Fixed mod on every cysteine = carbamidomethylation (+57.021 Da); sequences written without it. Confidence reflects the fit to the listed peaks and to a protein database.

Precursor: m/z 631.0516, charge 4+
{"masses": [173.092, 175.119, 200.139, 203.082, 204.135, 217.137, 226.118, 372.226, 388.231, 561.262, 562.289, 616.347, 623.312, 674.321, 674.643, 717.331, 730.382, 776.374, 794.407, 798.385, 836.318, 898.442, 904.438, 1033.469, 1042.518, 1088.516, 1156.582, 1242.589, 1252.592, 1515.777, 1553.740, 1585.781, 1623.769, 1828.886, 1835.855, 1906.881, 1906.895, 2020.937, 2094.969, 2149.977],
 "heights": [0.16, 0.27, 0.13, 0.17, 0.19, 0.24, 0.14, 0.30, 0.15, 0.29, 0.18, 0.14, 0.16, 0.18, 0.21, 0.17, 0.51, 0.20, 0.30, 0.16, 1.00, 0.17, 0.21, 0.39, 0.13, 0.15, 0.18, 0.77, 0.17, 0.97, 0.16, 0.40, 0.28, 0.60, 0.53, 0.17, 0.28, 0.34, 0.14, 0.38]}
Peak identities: 372.226 y3, 898.442 y8, 1515.777 y14, 561.262 b4, 836.318 b6, 1623.769 b14, 1835.855 b16, 1906.881 b17, 2020.937 b18, 674.321 b18^3, 2149.977 b19, 717.331 b19^3, 226.118 PQ internal
Matches:
* RCPFCDVAHGRPVAPDANEPQK, probability 90%
PTMs: only the fixed ones; Formula: C106H165N35O33S2; Calculated mass: 2520.1750 Da; Error: +0.9 ppm; Explained intensity: 42%; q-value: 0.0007; Neutral mass: 2520.177 Da; Order taken from the database: R1-F4, C5-D6, V7-A8, H9-A14, P15-D16, P20-K22

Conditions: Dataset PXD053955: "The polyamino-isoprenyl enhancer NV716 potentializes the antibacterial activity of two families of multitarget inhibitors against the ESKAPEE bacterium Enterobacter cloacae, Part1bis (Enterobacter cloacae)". This sample is of Enterobacter cloacae origin. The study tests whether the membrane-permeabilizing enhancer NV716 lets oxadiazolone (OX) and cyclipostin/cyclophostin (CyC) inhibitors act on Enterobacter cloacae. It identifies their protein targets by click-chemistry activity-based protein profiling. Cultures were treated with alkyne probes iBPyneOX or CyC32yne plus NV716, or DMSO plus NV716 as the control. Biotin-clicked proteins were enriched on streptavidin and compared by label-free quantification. Sample details: strain: ATCC 23355; material: cell lysate; extract: streptavidin enrichment of click-labelled proteins. Protease: trypsin. Instrument for these spectra: Q Exactive Plus. Fragment m/z values are singly charged equivalents where a charge could be assigned, and as recorded otherwise.